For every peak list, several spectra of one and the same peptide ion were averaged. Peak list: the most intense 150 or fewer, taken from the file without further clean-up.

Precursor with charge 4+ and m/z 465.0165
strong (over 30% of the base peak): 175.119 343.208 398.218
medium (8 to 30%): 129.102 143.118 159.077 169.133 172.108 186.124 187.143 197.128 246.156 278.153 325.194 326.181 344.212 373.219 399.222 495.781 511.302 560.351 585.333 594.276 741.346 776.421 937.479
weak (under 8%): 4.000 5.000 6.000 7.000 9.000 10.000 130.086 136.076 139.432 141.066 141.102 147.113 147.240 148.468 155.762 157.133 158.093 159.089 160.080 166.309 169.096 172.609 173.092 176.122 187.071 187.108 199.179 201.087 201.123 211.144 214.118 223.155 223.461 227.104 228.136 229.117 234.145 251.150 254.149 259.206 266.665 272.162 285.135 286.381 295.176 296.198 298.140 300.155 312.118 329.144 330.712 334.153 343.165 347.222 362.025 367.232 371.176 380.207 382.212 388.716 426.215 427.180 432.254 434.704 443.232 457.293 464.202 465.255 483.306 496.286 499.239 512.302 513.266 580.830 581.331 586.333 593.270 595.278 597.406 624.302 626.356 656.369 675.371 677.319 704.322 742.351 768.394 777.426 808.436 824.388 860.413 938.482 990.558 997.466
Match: NVDLALAGITITDERKK
Reliability: 99%
Modifications: none
Molecular formula: C80H141N23O27
Backbone bonds with an ion: 10 of 16
Taxon: Escherichia coli
Residues whose order the peaks leave open: N1-V2, L4-A5, G8-I9, T10-I11, E14-K16
Peak labels: 129.102 [y1-H2O], 130.086 [y1-NH3], 147.113 [y1], 186.124 [a2], 214.118 [b2], 272.162 [y4-NH3++], 312.118 [b3-NH3], 329.144 [b3], 380.207 [y6-NH3++], 388.716 [y6++], 495.781 [y8++], 496.286 [y8++ M+1], 513.266 [b5], 560.351 [y4], 580.830 [y10++], 581.331 [y10++ M+1], 626.356 [b6], 675.371 [y5], 776.421 [y6], 777.426 [y6 M+1], 990.558 [y8]

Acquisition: Species: Escherichia coli. The fragmentation method was HCD.